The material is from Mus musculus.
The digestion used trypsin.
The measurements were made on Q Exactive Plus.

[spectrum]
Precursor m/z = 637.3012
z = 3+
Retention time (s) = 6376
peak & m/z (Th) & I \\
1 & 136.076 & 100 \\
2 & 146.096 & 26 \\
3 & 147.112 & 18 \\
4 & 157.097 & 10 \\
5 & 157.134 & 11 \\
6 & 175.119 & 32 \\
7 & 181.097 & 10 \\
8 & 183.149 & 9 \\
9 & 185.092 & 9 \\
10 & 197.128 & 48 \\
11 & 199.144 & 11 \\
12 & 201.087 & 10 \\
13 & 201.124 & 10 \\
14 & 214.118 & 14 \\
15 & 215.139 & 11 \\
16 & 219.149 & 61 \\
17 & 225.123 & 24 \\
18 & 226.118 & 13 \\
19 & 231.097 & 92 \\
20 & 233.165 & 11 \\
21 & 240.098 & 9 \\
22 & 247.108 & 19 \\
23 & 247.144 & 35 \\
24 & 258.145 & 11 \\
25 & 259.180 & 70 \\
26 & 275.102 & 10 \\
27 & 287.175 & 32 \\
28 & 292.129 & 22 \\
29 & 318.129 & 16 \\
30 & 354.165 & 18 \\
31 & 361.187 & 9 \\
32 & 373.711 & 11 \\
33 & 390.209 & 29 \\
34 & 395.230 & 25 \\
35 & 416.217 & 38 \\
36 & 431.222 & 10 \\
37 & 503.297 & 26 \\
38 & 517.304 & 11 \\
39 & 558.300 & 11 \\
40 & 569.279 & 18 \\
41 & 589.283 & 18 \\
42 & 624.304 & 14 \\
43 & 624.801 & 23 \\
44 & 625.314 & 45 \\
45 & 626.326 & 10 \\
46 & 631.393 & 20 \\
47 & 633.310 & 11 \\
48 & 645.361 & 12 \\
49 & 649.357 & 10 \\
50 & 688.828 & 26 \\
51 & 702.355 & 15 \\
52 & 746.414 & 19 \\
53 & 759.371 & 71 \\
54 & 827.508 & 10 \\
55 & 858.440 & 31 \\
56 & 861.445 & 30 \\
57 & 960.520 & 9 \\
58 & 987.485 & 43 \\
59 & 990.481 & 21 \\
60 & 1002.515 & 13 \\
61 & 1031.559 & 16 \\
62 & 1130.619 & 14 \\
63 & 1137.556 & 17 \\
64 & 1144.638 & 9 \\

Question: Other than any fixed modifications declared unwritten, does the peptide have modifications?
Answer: Yes, the peptide bears cyclisation to pyroglutamate on the N-terminus.

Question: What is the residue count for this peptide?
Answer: 15 amino acid residues.

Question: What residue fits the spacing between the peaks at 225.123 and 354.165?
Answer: Delta = 129.042; match: glutamate (E) (residue mass 129.043).

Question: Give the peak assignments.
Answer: 175.12 -> y1 +R; 390.21 -> y3 +SQ; 503.30 -> y4 +L; 631.39 -> y5 +K; 746.41 -> y6 +D; 373.71 -> y6 2+; 861.45 -> y7 +D; 431.22 -> y7 2+; 990.48 -> y8 +E; 1137.56 -> y9 +F; 569.28 -> y9 2+; 633.31 -> y10 2+ +Q; 225.12 -> b2 +[-17.0265]-QL; 354.17 -> b3 +E; 624.30 -> y10-H2O 2+; 624.80 -> y10-NH3 2+; 688.83 -> y11-NH3 2+; 197.13 -> a2; 136.08 -> Imm-Y

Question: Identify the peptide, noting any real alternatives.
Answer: [-17.0265]-QLEYQQFEDDKLSQR (0.99)

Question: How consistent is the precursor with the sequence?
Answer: The mass error is -1.9 ppm, as the calculated m/z is 637.3024.

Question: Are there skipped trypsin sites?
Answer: Yes: after K11 (1 in all).

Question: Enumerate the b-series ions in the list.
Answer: b2 and b3.